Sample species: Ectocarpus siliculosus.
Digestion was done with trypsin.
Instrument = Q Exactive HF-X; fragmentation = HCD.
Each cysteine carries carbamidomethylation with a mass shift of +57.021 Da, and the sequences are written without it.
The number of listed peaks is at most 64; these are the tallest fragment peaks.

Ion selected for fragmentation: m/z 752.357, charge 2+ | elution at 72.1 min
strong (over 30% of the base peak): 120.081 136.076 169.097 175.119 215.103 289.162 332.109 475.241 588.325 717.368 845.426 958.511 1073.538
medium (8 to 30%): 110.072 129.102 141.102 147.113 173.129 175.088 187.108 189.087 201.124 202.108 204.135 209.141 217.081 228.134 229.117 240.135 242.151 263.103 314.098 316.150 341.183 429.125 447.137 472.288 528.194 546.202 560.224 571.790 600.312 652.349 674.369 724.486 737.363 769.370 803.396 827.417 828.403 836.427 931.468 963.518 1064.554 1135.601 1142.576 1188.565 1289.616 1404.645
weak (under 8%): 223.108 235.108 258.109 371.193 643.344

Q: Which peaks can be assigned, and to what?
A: y1 +R 175.119, y2 +N 289.162, y3 +W 475.241, y4 +L 588.325, y5 +E 717.368, y6 +Q 845.426, y7 +I 958.511, y8 +D 1073.538, y9 +D 1188.565, y10 +T 1289.616, y11 +D 1404.645, b2 +VD 215.103, b3 +T 316.150, b5 +DD 546.202, y6-H2O 827.417, y6-NH3 828.403, b5-H2O 528.194, a2 187.108, internal DT-CO 189.087, internal DI-CO 201.124, internal DT 217.081, internal DI 229.117, internal IQ 242.151, internal QE 258.109, internal DTD-H2O 314.098, internal DTD 332.109, internal IQE 371.193, internal DTDD 447.137

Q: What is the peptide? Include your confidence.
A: VDTDDIQELWNR
Reliability: high